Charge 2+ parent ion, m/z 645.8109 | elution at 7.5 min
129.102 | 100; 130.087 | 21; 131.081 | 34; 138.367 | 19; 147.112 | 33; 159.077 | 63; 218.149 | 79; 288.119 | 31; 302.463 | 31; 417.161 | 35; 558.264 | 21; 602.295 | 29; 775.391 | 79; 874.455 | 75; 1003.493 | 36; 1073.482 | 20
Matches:
1. SAEEVKENGEAK (99%)
PTMs: none; Monoisotopic mass: 1289.6099 Da; Share of listed intensity explained: 93%; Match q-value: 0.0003; From protein: Enolase-phosphatase E1 (A0A7M7Q3N3); Position in protein: 494-505; Precursor neutral mass: 1289.607 Da; Order not fixed by the main ion series: K6-E10
Assignments:
147.112,y1
218.149,y2
775.391,y7
874.455,y8
1003.493,y9
602.295,y11 2+
159.077,b2
288.119,b3
417.161,b4
1073.482,b10
129.102,y1-H2O
130.087,y1-NH3
558.264,y10-NH3 2+
131.081,a2

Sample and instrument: Material from Nasonia vitripennis was analysed. Protein digestion was performed with trypsin. Measured on Q Exactive HF.